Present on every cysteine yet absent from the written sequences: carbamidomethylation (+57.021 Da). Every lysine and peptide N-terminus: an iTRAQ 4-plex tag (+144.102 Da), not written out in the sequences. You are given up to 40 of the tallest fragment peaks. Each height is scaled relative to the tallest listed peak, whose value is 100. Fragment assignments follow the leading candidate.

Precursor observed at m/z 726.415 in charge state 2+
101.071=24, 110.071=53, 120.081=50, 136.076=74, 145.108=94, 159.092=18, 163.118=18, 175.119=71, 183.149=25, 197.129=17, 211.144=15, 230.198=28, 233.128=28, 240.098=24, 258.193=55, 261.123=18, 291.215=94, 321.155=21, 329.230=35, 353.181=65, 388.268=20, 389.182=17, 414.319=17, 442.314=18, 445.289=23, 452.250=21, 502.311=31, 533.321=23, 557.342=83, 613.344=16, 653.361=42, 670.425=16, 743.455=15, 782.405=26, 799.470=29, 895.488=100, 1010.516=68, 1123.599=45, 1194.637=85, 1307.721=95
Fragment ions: 136.076 = immonium Y | 145.108 = whole tag | 175.119 = y1 | 230.198 = a1 | 258.193 = b1 | 321.155 = y2-NH3 | 329.230 = b2 | 414.319 = a3 | 442.314 = b3 | 557.342 = b4 | 653.361 = y5 | 670.425 = b5 | 782.405 = y6 | 799.470 = b6 | 895.488 = y7 | 1010.516 = y8 | 1123.599 = y9 | 1194.637 = y10
Candidates, best first: {"LALDIEITTYR": "99%"}
Matched intensity: 56%
Bond coverage: 7 of 10
Source protein: Keratin, type II cytoskeletal 8 (Krt8, P11679)
Location: 388-398
Protein's organism: Mus musculus

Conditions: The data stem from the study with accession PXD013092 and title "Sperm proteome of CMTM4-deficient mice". The biological source of the sample is Mus musculus. Cleavage enzyme: trypsin. Instrument | Q Exactive.